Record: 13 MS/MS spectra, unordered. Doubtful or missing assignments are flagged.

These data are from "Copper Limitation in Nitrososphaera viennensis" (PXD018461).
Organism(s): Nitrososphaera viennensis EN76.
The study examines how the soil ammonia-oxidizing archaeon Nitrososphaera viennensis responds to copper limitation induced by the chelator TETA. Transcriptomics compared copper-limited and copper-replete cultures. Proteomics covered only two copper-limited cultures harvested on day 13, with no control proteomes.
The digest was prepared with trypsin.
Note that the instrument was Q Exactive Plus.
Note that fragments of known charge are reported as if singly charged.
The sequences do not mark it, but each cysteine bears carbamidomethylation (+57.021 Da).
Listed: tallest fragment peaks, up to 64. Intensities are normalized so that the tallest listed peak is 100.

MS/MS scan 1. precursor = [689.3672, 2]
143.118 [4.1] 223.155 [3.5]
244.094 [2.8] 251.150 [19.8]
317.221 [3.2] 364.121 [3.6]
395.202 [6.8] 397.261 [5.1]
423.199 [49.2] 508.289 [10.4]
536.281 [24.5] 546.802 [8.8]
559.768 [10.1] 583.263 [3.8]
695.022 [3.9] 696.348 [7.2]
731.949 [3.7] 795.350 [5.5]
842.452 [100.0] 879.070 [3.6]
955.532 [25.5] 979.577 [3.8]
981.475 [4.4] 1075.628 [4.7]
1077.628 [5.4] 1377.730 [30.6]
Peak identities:
- 223.155: internal LH-CO
- 251.150: internal LH
- 395.202: a4
- 397.261: y3
- 423.199: b4
- 508.289: a5
- 536.281: b5
- 546.802: y9++
- 559.768: b10++
- 583.263: internal PANYH
- 696.348: internal PANYHL
- 842.452: y7
- 955.532: y8
- 981.475: b9
- 1377.730: precursor
Assignment: DGLHLPANYHLK
Probability: 90%
Elemental formula: C63H96N18O17
Mass error: -0.2 ppm
Taxon: Nitrososphaera viennensis
Precursor neutral mass: 1376.720 Da

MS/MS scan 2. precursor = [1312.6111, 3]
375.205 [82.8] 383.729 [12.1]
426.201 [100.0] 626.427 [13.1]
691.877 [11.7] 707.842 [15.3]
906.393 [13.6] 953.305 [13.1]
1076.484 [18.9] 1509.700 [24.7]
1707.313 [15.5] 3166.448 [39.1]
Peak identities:
- 375.205: y3
- 426.201: b3
- 1509.700: y13
- 3166.448: y29
Assignment: VYYVNMGGSPAYGFHIHGTIFDAYLSGIWDNDPMK
Probability: 60%
Other possibilities: other [40%]
Precursor neutral mass: 3934.811 Da

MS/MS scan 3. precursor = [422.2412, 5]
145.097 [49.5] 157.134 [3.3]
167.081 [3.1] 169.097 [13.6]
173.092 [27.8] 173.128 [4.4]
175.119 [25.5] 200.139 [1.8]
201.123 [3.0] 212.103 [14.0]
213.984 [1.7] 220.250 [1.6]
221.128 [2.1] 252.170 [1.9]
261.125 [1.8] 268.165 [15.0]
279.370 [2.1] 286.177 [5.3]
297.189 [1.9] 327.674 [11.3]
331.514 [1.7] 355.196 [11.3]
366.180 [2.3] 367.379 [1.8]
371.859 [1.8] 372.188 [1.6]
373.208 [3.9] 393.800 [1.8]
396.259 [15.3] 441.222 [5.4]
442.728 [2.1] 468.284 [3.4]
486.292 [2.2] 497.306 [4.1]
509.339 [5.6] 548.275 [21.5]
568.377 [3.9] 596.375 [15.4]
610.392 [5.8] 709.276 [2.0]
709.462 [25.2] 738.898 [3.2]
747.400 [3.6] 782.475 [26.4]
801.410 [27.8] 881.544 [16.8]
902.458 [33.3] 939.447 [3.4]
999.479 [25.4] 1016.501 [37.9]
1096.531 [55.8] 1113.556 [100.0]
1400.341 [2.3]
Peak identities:
- 145.097: a2
- 169.097: internal PA
- 173.092: b2
- 173.128: internal IS-CO
- 175.119: y1
- 201.123: internal IS
- 212.103: internal PN
- 268.165: b3-H2O
- 286.177: b3
- 327.674: y5++
- 355.196: b4-H2O
- 371.859: y9+++
- 373.208: b4
- 396.259: internal KPAV
- 441.222: y3
- 442.728: y7-H2O++
- 468.284: b5-H2O
- 486.292: b5
- 548.275: y9-H2O++
- 596.375: b6-H2O
- 747.400: y13++
- 782.475: b8
- 801.410: y6
- 881.544: b9
- 902.458: y7
- 999.479: y8-NH3
- 1016.501: y8
- 1096.531: y9-NH3
- 1113.556: y9
Assignment: TAISLKPAVLPNTFGRHER
Probability: 99%
Elemental formula: C94H155N29O26
Mass error: -0.1 ppm
Taxon: Nitrososphaera viennensis
Precursor neutral mass: 2106.170 Da

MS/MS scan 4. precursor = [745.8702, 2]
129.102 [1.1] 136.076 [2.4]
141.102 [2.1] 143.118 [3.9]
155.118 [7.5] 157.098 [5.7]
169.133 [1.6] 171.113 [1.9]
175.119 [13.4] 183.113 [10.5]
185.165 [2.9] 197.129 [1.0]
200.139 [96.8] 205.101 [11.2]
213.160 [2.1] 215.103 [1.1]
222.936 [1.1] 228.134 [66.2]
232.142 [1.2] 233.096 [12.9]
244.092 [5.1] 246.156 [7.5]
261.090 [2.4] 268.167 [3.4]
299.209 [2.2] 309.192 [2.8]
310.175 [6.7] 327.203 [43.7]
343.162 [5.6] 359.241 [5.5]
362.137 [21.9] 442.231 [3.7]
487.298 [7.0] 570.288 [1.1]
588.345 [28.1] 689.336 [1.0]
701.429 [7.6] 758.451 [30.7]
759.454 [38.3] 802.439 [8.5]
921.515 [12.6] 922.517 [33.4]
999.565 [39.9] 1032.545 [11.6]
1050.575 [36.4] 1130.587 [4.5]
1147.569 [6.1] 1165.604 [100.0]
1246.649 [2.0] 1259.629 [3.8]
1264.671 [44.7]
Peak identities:
- 175.119: y1
- 205.101: a2
- 232.142: y2
- 233.096: b2
- 362.137: b3
- 802.439: y7
Assignment: TMEMPVSQELLGR
Probability: 90%
Elemental formula: C62H107N17O21S2
Mass error: -0.7 ppm
Taxon: Nitrososphaera viennensis
Precursor neutral mass: 1489.726 Da

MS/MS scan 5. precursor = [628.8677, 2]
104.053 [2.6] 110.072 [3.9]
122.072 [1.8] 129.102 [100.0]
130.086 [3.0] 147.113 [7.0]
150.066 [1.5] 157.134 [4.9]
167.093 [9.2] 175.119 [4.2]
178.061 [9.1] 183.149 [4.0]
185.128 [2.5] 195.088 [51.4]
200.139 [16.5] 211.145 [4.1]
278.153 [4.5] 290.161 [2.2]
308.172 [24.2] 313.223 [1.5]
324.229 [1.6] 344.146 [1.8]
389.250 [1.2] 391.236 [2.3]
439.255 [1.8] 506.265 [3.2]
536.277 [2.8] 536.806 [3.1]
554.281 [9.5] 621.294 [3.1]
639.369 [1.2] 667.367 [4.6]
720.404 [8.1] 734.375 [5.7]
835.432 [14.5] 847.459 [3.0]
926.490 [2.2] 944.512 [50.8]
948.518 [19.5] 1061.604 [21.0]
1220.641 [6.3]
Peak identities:
- 104.053: immonium M
- 129.102: y1-H2O
- 130.086: y1-NH3
- 147.113: y1
- 157.134: a2
- 185.128: b2
- 278.153: y2
- 313.223: b3
- 324.229: internal PII
- 344.146: internal IDD
- 391.236: y3
- 439.255: internal PIID
- 506.265: y4
- 536.806: y9++
- 554.281: internal PIIDD
- 621.294: y5
- 667.367: internal PIIDDI
- 734.375: y6
- 847.459: y7
- 944.512: y8
Assignment: LAKPIIDDIMK
Probability: 99%
Elemental formula: C57H101N13O16S
Mass error: -0.1 ppm
Taxon: Nitrososphaera viennensis
Precursor neutral mass: 1255.721 Da

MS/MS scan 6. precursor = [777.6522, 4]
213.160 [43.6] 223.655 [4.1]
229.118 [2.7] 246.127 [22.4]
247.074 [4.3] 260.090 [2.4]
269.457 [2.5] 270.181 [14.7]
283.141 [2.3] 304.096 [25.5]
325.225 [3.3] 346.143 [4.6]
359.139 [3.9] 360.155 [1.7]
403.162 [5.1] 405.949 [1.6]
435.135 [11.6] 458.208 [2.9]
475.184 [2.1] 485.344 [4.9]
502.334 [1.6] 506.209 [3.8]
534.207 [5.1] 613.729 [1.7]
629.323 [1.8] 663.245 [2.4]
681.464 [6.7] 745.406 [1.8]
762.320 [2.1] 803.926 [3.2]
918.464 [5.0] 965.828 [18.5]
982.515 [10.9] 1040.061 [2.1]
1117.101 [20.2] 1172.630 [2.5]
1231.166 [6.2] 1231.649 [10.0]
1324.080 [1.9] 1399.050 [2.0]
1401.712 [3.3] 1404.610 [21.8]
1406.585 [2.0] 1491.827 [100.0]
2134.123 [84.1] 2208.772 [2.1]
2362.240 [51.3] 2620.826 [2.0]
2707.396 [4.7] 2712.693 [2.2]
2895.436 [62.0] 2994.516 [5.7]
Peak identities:
- 213.160: b2
- 229.118: internal VE
- 247.074: internal MD
- 270.181: b3
- 304.096: internal GMD
- 346.143: internal DMV
- 403.162: internal VGMD
- 435.135: internal GMDM
- 475.184: internal DMVE
- 502.334: y4
- 803.926: y14++
- 918.464: y16++
- 982.515: y17++
- 1117.101: y20++
- 1231.166: y22++
- 1491.827: y13
- 2134.123: y19
- 2362.240: y21
- 2707.396: y24
- 2895.436: y26
- 2994.516: y27
Assignment: LVGMDMVEVGLKNDDYREGALATQTLLR
Probability: 90%
Elemental formula: C133H223N37O44S2
Mass error: +0.2 ppm
Taxon: Nitrososphaera viennensis
Precursor neutral mass: 3106.580 Da

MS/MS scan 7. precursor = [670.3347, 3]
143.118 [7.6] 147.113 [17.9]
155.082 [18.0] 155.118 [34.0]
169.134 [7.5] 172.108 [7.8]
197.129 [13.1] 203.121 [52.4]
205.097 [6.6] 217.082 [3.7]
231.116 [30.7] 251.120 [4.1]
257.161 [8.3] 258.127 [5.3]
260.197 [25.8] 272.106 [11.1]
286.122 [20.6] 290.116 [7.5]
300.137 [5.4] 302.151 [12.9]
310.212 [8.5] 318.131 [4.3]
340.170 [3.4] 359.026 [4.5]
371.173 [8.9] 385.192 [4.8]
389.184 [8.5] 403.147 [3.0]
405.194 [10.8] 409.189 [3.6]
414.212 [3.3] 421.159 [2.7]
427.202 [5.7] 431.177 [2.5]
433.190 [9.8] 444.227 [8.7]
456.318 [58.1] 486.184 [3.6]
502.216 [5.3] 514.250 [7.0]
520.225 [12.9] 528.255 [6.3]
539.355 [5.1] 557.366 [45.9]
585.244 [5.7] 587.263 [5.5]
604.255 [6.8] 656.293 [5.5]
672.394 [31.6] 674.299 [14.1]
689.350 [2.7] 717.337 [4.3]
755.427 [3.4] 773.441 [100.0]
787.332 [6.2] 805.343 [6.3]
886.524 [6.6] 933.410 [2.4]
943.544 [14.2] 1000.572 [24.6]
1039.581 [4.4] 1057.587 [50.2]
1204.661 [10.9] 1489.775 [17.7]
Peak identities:
- 147.113: y1
- 155.082: internal PG
- 169.134: internal PV-CO
- 197.129: internal PV
- 203.121: a2
- 205.097: internal FG
- 217.082: internal TD
- 231.116: b2
- 260.197: y2
- 272.106: internal MAS-H2O
- 286.122: internal MPG
- 290.116: internal MAS
- 302.151: b3
- 310.212: internal PVI
- 318.131: internal TDT
- 371.173: b4-H2O
- 389.184: b4
- 421.159: internal MASM
- 433.190: internal PGMF
- 456.318: y4
- 502.216: b5-H2O
- 520.225: b5
- 539.355: y5-H2O
- 557.366: y5
- 656.293: b7-H2O
- 672.394: y6
- 674.299: b7
- 755.427: y7-H2O
- 773.441: y7
- 787.332: b8-H2O
- 805.343: b8
- 886.524: y8
- 943.544: y9
- 1000.572: y10
- 1039.581: y11-H2O
- 1057.587: y11
- 1204.661: y12
- 1489.775: y15
Assignment: VMASMPGMFGGGLTDTPVIK
Probability: 99%
Elemental formula: C88H145N21O26S3
Mass error: -0.5 ppm
Taxon: Nitrososphaera viennensis
Precursor neutral mass: 2007.982 Da

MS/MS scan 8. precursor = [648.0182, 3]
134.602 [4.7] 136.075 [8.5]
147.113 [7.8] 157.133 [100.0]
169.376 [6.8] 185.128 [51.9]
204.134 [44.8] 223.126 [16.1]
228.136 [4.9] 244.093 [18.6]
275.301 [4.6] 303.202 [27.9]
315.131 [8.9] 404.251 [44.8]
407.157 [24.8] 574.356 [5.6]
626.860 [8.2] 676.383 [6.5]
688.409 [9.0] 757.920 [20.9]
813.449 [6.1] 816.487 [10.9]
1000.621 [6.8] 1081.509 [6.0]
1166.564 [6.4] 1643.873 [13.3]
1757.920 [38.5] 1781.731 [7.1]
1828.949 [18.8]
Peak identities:
- 136.075: immonium Y
- 147.113: y1
- 157.133: a2
- 185.128: b2
- 204.134: y2
- 244.093: internal NE
- 303.202: y3
- 315.131: internal ANE
- 404.251: y4
- 407.157: internal NEY
- 574.356: y6
- 626.860: y12++
- 676.383: y13++
- 688.409: y7
- 757.920: y14++
- 816.487: y8
- 1000.621: y10
- 1643.873: y15
- 1757.920: y16
- 1828.949: y17
Assignment: LANEYVHDAIKNAVTVGK
Probability: 99%
Elemental formula: C86H140N24O27
Mass error: +0.4 ppm
Taxon: Nitrososphaera viennensis
Precursor neutral mass: 1941.033 Da

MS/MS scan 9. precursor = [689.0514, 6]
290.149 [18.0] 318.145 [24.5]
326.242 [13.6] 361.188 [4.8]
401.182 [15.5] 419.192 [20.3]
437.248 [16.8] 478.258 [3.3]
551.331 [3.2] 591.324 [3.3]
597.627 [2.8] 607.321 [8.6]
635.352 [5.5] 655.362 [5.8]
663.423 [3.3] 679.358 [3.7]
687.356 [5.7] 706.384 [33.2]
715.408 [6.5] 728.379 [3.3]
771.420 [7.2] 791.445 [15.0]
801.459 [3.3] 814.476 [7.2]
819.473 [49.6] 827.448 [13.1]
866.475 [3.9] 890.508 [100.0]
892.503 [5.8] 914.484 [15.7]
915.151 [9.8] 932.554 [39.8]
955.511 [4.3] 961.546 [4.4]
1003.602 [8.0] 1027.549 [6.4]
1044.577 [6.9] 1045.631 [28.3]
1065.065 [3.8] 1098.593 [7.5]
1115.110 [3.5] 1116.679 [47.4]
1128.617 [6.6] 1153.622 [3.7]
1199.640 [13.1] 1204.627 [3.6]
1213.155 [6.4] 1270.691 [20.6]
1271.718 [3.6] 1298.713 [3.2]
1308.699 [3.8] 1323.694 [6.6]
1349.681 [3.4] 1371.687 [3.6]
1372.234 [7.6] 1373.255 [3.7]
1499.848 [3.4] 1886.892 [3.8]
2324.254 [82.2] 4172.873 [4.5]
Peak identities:
- 318.145: internal PGY
- 326.242: b3
- 419.192: internal PGYT
- 437.248: internal VISH
- 655.362: internal PVLHAH
- 663.423: b6
- 715.408: y6
- 771.420: y14++
- 814.476: y7
- 932.554: b9
- 961.546: y8
- 1045.631: b10
- 1098.593: y9
- 1116.679: b11
- 1298.713: y11
Assignment: IIVISHPTAIAPGYTPVLHAHTAQVAATISHFVSKIDPR
Probability: 90%
Elemental formula: C190H302N52O51
Mass error: +0.3 ppm
Taxon: Nitrososphaera viennensis
Precursor neutral mass: 4128.265 Da

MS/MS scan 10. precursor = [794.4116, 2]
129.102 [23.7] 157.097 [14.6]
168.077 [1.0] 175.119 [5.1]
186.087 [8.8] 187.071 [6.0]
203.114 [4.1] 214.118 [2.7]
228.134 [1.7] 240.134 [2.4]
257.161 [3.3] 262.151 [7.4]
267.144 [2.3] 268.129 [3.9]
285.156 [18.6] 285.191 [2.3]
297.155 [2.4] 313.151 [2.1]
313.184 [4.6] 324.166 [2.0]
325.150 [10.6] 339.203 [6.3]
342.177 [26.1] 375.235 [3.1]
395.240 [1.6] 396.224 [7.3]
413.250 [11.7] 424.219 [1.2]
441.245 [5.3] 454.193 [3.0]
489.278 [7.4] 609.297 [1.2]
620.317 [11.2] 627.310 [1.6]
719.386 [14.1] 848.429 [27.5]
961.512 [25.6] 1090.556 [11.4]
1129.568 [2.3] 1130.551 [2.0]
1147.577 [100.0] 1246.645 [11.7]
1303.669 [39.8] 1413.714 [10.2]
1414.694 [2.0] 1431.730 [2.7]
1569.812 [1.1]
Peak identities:
- 129.102: a2
- 157.097: b2
- 175.119: y1
- 186.087: internal QG
- 187.071: internal GE
- 214.118: internal GVG
- 228.134: internal VQ
- 257.161: a3
- 262.151: y2
- 267.144: b3-H2O
- 268.129: b3-NH3
- 285.156: b3
- 324.166: b4-H2O
- 325.150: b4-NH3
- 342.177: b4
- 375.235: y3
- 413.250: a5
- 424.219: b5-NH3
- 441.245: b5
- 489.278: y4
- 609.297: b7-H2O
- 620.317: y5
- 627.310: b7
- 719.386: y6
- 848.429: y7
- 961.512: y8
- 1090.556: y9
- 1129.568: y10-H2O
- 1130.551: y10-NH3
- 1147.577: y10
- 1246.645: y11
- 1303.669: y12
- 1413.714: b14
- 1414.694: y13-NH3
- 1431.730: y13
Assignment: GVQGVGEIEVMNISR
Probability: 99%
Elemental formula: C66H114N20O23S
Mass error: +0.0 ppm
Taxon: Nitrososphaera viennensis
Precursor neutral mass: 1586.809 Da

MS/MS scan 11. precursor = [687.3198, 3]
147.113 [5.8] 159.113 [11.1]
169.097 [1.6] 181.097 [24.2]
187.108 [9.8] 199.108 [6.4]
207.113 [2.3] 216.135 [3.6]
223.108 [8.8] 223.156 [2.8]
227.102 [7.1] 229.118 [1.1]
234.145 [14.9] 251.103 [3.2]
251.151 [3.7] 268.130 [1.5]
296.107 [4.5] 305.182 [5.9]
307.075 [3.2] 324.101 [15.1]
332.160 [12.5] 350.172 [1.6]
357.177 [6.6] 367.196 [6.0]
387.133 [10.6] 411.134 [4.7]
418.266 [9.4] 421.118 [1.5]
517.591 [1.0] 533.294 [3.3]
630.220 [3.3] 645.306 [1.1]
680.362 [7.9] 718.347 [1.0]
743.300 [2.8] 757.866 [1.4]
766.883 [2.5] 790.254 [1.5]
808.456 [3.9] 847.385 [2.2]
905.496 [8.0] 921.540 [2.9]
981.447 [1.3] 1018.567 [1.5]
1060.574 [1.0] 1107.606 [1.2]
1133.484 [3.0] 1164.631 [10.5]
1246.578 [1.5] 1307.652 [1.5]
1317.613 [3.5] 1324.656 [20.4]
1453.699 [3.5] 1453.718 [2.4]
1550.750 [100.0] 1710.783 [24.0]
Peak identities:
- 147.113: y1
- 159.113: a2
- 169.097: b2-H2O
- 187.108: b2
- 199.108: internal PE-CO
- 216.135: y2-H2O
- 223.108: internal SY-CO
- 227.102: internal PE
- 229.118: internal DL
- 234.145: y2
- 251.103: internal SY
- 296.107: internal YC-CO
- 305.182: y3
- 324.101: internal YC
- 332.160: b3-H2O
- 350.172: b3
- 357.177: internal GGEL
- 387.133: internal CPE
- 411.134: internal SYC
- 418.266: y4
- 533.294: y5
- 630.220: internal PECGGE
- 680.362: y6
- 718.347: y13-H2O++
- 808.456: y7
- 847.385: y15-NH3++
- 921.540: y8
- 1107.606: y10
- 1164.631: y11
- 1324.656: y12
- 1453.699: y13
- 1550.750: y14
- 1710.783: y15
Assignment: VSYCPECGGELKFDLASK
Probability: 99%
Elemental formula: C89H138N22O30S2
Mass error: -0.7 ppm
Taxon: Nitrososphaera viennensis
Precursor neutral mass: 2058.938 Da

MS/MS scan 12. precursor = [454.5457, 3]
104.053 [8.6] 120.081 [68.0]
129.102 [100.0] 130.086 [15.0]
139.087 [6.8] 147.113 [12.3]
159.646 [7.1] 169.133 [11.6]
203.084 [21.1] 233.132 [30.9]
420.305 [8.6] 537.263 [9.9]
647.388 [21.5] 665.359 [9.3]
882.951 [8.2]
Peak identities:
- 104.053: immonium M
- 120.081: immonium F
- 129.102: y1-H2O
- 130.086: y1-NH3
- 147.113: y1
- 537.263: y4
- 665.359: y5
Assignment: M(ox)MAEAFKNFEK
Probability: 45%
Other possibilities: MM(ox)AEAFKNFEK [40%]
Positional isomers that this scan does not fully resolve.
Taxon: Nitrososphaera viennensis
Precursor neutral mass: 1360.615 Da

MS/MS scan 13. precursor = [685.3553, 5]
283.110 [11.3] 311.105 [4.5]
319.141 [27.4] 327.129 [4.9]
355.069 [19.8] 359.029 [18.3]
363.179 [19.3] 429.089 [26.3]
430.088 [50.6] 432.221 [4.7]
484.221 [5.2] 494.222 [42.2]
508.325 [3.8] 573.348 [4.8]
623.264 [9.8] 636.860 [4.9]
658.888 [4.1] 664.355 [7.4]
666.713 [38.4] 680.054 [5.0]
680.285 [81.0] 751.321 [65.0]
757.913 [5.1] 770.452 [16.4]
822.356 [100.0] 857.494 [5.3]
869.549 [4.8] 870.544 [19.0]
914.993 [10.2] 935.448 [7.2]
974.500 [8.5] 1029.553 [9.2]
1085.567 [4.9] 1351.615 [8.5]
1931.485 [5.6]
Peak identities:
- 319.141: b3
- 363.179: y3
- 432.221: b4
- 494.222: y4
- 623.264: y5
- 680.285: y6
- 751.321: y7
- 822.356: y8
- 935.448: y9
- 974.500: b9
Assignment: GFNLNETVVLPHKPSRQPTICVIAAGEMGMR
Probability: 90%
Elemental formula: C148H244N44O43S3
Mass error: -0.6 ppm
Taxon: Nitrososphaera viennensis
Precursor neutral mass: 3421.740 Da